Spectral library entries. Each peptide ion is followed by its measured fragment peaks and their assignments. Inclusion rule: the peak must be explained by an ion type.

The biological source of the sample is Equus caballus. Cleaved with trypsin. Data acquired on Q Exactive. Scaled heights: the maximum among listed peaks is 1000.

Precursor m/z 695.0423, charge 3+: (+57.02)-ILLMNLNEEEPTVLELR
956.539 172 [y8]
827.499 917 [y7]
755.447 128 [b6]
730.446 236 [y6]
642.364 165 [b5]
629.400 185 [y5]
530.330 219 [y4]
397.281 530 [b3]
288.203 336 [y2]
284.197 560 [b2]
256.202 624 [a2]
228.135 111 [int. NL]
175.119 247 [y1]
171.112 219 [b1]
143.118 1000 [a1]
ID confidence: 90%